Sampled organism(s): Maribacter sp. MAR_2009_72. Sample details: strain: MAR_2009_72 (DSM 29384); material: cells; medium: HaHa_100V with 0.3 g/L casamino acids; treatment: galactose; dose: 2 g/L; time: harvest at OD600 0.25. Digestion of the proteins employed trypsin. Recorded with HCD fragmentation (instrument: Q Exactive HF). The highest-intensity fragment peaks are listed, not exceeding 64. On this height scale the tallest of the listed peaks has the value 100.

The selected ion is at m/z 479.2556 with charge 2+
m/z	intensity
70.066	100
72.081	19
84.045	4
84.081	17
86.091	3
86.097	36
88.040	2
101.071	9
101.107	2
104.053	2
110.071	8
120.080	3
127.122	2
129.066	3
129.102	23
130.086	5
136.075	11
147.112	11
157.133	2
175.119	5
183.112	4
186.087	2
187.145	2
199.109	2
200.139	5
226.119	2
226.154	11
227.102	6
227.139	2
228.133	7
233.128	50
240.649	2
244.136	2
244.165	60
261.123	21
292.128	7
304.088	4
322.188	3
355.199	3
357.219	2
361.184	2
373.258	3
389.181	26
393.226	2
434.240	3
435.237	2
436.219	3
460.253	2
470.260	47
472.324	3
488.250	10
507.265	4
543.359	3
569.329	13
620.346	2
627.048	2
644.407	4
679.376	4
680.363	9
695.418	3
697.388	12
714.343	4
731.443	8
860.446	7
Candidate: PYQVPEPK
Probability: 99%
Precursor mass error: -0.1 ppm | Explained intensity: 80% | Backbone bonds with an ion: 6 of 7 | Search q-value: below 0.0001 | Observed mass: 956.497 Da
Peaks accounted for: 70.07 P immonium; 72.08 V immonium; 84.05 E-H2O immonium; 84.08 K-NH3 immonium; 101.07 Q immonium; 101.11 K immonium; 129.10 y(1)-H2O; 130.09 y(1)-NH3; 136.08 Y immonium; 147.11 y(1); 199.11 internal-PE-CO; 200.14 internal-QV-CO; 226.15 y(2)-H2O; 227.10 internal-PE; 227.14 y(2)-NH3; 228.13 internal-QV; 233.13 a(2); 244.17 y(2); 261.12 b(2); 292.13 internal-YQ; 355.20 y(3)-H2O; 361.18 a(3); 389.18 b(3); 460.25 a(4); 470.26 y(4); 488.25 b(4); 569.33 y(5); 679.38 y(6)-H2O; 680.36 y(6)-NH3; 697.39 y(6); 714.34 b(6); 860.45 y(7)